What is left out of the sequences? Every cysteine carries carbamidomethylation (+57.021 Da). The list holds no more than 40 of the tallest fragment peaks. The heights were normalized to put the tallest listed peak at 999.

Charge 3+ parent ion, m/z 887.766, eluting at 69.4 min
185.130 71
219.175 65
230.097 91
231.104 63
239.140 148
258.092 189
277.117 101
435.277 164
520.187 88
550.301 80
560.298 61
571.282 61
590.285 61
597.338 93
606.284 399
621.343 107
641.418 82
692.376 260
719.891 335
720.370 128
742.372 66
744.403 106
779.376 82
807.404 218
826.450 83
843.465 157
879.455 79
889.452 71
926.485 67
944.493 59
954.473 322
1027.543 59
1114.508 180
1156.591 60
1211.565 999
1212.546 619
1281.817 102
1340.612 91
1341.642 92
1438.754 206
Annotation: {"435.277": "y3 +FIR", "550.301": "y4 +D", "621.343": "y5 +A", "692.376": "y6 +A", "807.404": "y7 +D", "954.473": "y8 +F", "1114.508": "y9 +C", "1211.565": "y10 +P", "606.284": "y10^2", "1340.612": "y11 +E", "185.130": "b2 +LA", "597.338": "b6", "744.403": "b7 +F", "843.465": "b8 +V", "826.450": "b8-NH3", "1156.591": "b11-H2O", "230.097": "internal-PC-CO", "258.092": "internal-PC", "277.117": "internal-EF", "520.187": "internal-PCFD"}
Top candidate: LAAQGK(fo)FVTTEFEPCFDAADFIR (more likely than not) / (fo)-LAAQGKFVTTEFEPCFDAADFIR (less likely)
Protein: Glycine amidinotransferase, mitochondrial (GATM, P50440)
Taxon: Homo sapiens
Precursor neutral mass: 2660.276 Da

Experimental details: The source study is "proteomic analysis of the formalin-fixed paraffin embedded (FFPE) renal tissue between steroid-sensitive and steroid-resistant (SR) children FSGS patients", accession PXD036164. The sample was obtained from Homo sapiens. The sample: material: kidney biopsy, formalin-fixed paraffin-embedded; clinical group: focal segmental glomerulosclerosis (children). Protease for the digest: trypsin. Measured on Q Exactive HF (HCD).